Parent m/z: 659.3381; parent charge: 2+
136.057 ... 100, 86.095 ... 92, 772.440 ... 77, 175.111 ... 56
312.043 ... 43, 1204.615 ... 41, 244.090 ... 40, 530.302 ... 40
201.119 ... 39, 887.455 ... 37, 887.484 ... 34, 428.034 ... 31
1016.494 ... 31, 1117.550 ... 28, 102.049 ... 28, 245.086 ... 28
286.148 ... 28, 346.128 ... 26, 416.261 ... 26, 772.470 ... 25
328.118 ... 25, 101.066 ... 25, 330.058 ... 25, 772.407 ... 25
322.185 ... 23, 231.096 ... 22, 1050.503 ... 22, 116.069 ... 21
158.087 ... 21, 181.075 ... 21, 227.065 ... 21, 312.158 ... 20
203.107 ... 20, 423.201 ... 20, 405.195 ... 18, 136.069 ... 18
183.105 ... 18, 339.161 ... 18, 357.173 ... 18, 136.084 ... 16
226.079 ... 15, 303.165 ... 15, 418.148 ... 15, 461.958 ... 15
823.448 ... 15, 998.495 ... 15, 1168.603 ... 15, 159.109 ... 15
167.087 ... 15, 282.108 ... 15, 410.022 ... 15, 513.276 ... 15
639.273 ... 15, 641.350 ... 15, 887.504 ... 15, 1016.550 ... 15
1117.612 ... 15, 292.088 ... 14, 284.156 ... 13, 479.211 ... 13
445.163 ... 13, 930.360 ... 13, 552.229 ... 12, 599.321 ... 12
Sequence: ISTEDLENLQR, probability 99%
Modified residues: none
Chemical formula: C54H92N16O22
Theoretical neutral mass: 1316.6572 Da
Mass error: +3.4 ppm
Intensity explained: 28%
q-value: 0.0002
Organism: Klebsiella pneumoniae
Order not fixed by the main ion series: I1-S2, L6-E7, L9-R11
Ion assignments:
136.057 ... 100 (n/a), 86.095 ... 92 (imm(L/I)), 772.440 ... 77 (y6), 175.111 ... 56 (n/a)
312.043 ... 43 (n/a), 1204.615 ... 41 (n/a), 244.090 ... 40 (n/a), 530.302 ... 40 (y4)
201.119 ... 39 (b2), 887.455 ... 37 (y7), 887.484 ... 34 (n/a), 428.034 ... 31 (n/a)
1016.494 ... 31 (y8), 1117.550 ... 28 (y9), 102.049 ... 28 (n/a), 245.086 ... 28 (n/a)
286.148 ... 28 (y2-NH3), 346.128 ... 26 (n/a), 416.261 ... 26 (y3), 772.470 ... 25 (n/a)
328.118 ... 25 (n/a), 101.066 ... 25 (n/a), 330.058 ... 25 (n/a), 772.407 ... 25 (n/a)
322.185 ... 23 (n/a), 231.096 ... 22 (n/a), 1050.503 ... 22 (n/a), 116.069 ... 21 (n/a)
158.087 ... 21 (n/a), 181.075 ... 21 (n/a), 227.065 ... 21 (n/a), 312.158 ... 20 (n/a)
203.107 ... 20 (n/a), 423.201 ... 20 (n/a), 405.195 ... 18 (n/a), 136.069 ... 18 (n/a)
183.105 ... 18 (n/a), 339.161 ... 18 (n/a), 357.173 ... 18 (internal LEN), 136.084 ... 16 (n/a)
226.079 ... 15 (n/a), 303.165 ... 15 (n/a), 418.148 ... 15 (n/a), 461.958 ... 15 (n/a)
823.448 ... 15 (n/a), 998.495 ... 15 (y8-H2O), 1168.603 ... 15 (n/a), 159.109 ... 15 (n/a)
167.087 ... 15 (n/a), 282.108 ... 15 (n/a), 410.022 ... 15 (n/a), 513.276 ... 15 (y4-NH3)
639.273 ... 15 (n/a), 641.350 ... 15 (n/a), 887.504 ... 15 (n/a), 1016.550 ... 15 (n/a)
1117.612 ... 15 (n/a), 292.088 ... 14 (n/a), 284.156 ... 13 (b3-H2O), 479.211 ... 13 (n/a)
445.163 ... 13 (n/a), 930.360 ... 13 (n/a), 552.229 ... 12 (n/a), 599.321 ... 12 (n/a)

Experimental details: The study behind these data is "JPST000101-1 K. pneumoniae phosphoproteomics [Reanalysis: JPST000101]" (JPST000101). Sample: Klebsiella pneumoniae. Recorded for this sample: extract: phosphopeptide enrichment. The digest was prepared with trypsin. Source instrument: TripleTOF 5600.